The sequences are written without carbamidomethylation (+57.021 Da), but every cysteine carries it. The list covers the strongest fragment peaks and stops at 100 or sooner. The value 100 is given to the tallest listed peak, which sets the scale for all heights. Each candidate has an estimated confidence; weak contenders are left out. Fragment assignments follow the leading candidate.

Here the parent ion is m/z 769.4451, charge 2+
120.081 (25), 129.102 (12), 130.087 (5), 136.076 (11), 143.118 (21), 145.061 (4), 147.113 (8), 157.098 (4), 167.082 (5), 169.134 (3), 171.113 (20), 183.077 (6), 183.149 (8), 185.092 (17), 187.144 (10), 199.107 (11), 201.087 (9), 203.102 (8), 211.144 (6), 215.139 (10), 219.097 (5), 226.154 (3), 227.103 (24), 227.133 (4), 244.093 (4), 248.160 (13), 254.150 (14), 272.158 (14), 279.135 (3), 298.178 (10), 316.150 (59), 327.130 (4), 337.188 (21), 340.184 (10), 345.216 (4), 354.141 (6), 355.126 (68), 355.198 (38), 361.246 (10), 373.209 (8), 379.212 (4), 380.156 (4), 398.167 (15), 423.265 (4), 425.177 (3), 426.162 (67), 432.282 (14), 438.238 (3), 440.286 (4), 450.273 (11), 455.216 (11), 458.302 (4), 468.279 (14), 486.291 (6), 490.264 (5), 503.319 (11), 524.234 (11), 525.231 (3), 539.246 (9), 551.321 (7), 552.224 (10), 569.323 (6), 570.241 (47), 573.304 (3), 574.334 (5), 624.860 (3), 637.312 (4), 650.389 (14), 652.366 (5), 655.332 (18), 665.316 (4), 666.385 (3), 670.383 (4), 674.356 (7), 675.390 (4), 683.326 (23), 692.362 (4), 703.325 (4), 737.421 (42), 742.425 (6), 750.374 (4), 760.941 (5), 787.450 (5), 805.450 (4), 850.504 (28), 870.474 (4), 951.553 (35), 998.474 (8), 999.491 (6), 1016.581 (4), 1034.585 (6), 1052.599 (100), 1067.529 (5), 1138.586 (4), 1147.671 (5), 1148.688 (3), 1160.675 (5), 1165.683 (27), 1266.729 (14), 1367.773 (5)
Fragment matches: y10 = 1052.599 | y7 = 737.421 | b4-H2O = 355.198 | y9 = 951.553 | y8 = 850.504 | y11 = 1165.683 | immonium F = 120.081 | a2 = 143.118 | b2 = 171.113 | int TT-H2O = 185.092 | y12 = 1266.729 | b3-H2O = 254.150 | b5-H2O = 468.279 | y6 = 650.389 | b3 = 272.158 | y4 = 432.282 | y2 = 248.160 | y1-H2O = 129.102 | y5 = 503.319 | y3 = 361.246 | int LT-CO = 187.144 | int LT = 215.139 | y1 = 147.113 | b4 = 373.209 | int TT = 203.102 | b6-H2O = 569.323 | b5 = 486.291 | y10-H2O = 1034.585 | y11-H2O = 1147.671 | y13 = 1367.773 | y11-H2O²⁺ = 574.334 | y1-NH3 = 130.087 | parent-NH3²⁺ = 760.941 | b7-H2O = 670.383 | y13-H2O²⁺ = 675.390 | a4 = 345.216 | y12-H2O²⁺ = 624.860
Ranked matches:
1) GLTTLTTLSFAALTK [very high]
Molecular formula: C70H120N16O22
Monoisotopic mass: 1536.8763 Da
Precursor mass error: -0.4 ppm
Matched intensity: 48%
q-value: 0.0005
Precursor neutral mass: 1536.876 Da
Peptide ends: one end was not made by the enzyme
Order not fixed by the main ion series: G1-L2

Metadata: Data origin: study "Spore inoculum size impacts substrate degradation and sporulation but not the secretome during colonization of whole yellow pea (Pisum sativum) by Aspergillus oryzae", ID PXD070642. Species listed for the study: Lathyrus oleraceus and Aspergillus oryzae RIB40. Experimental condition: material: aqueous extract of colonized pea; time: 7 days; medium: whole yellow pea (solid-state fermentation). Peptides were generated by digestion with trypsin. Measurements were performed with Orbitrap Exploris 480 as the instrument.